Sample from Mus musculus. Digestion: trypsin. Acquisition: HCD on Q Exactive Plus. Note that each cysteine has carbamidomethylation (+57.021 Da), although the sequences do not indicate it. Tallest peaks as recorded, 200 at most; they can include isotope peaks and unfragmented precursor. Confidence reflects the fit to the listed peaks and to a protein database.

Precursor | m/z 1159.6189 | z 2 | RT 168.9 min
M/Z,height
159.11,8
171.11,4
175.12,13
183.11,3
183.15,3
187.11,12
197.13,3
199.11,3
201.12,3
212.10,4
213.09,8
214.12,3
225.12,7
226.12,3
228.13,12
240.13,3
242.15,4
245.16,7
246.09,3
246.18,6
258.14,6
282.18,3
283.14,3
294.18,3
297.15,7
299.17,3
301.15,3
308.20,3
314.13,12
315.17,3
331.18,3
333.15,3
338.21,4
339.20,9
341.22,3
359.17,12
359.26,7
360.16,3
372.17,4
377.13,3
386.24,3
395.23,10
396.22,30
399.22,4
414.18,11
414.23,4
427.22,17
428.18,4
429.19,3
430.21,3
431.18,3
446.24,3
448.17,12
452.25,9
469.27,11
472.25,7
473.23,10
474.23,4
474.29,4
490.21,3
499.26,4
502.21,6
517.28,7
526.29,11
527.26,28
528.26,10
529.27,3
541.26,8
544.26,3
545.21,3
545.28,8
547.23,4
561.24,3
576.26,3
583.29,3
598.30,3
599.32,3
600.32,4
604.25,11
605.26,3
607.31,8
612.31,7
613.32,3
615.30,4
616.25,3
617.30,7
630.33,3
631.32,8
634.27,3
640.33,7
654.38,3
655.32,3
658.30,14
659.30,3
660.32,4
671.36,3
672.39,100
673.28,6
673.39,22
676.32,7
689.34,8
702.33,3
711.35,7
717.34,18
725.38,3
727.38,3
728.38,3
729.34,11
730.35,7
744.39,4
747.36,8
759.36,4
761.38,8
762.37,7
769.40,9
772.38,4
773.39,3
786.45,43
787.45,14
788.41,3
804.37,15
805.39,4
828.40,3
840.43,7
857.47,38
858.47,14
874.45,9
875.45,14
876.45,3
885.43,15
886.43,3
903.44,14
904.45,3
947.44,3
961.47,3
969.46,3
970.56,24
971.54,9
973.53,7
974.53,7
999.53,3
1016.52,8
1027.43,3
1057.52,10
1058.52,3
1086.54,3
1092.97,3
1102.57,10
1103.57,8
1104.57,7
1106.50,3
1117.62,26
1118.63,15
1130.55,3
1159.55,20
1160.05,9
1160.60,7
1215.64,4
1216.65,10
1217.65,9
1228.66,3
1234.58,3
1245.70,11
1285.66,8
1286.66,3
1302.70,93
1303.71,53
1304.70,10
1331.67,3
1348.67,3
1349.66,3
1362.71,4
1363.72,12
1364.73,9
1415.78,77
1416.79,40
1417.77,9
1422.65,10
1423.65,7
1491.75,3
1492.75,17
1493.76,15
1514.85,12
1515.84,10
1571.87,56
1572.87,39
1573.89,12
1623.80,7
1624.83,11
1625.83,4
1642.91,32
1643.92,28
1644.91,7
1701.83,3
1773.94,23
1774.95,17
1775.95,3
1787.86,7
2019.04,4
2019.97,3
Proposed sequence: SVIGGMMAGVIGQFLANPTDLVK [near certain, 99%]
Mods: none
Chemical formula: C103H172N26O30S2
Calculated monoisotopic mass: 2317.2174 Da
Cleavages seen: 18 of 22
Measured neutral mass: 2317.223 Da
Matched peaks: 159.11 a2, 171.11 IG internal, 187.11 b2, 199.11 PT internal, 212.10 NP internal, 228.13 IGG internal, 246.09 GGM internal, 246.18 y2, 282.18 b3-H2O, 283.14 ANP internal, 299.17 IGQ internal, 314.13 PTD internal, 333.15 GQF internal, 339.20 b4-H2O, 341.22 AGVI internal, 359.17 IGGM internal, 359.26 y3, 377.13 GGMM internal, 386.24 a5, 396.22 b5-H2O, 414.23 b5, 427.22 PTDL internal, 446.24 IGQF internal, 474.29 y4, 517.28 a6, 526.29 PTDLV internal, 527.26 b6-H2O, 528.26 b6-H2O 13C, 529.27 b6-H2O 13C2, 545.28 b6, 654.38 y6-H2O, 658.30 b7-H2O, 659.30 b7-H2O 13C, 672.39 y6, 673.39 y6 13C, 676.32 b7, 729.34 b8-H2O, 730.35 b8-H2O 13C, 747.36 b8, 769.40 y7-NH3, 786.45 y7, 787.45 y7 13C, 804.37 b9, 840.43 y8-NH3, 857.47 y8, 858.47 y8 13C, 885.43 b10-H2O, 886.43 b10-H2O 13C, 903.44 b10, 904.45 b10 13C, 970.56 y9, 1016.52 b11, 1117.62 y10, 1228.66 y11-NH3, 1245.70 y11, 1285.66 y12-NH3, 1286.66 y12-NH3 13C, 1302.70 y12, 1303.71 y12 13C, 1304.70 y12 13C2, 1331.67 b14-NH3, 1348.67 b14, 1415.78 y13, 1416.79 y13 13C, 1514.85 y14, 1515.84 y14 13C, 1571.87 y15, 1572.87 y15 13C, 1573.89 y15 13C2, 1642.91 y16, 1643.92 y16 13C, 1773.94 y17, 1774.95 y17 13C, 1775.95 y17 13C2, 2019.04 y20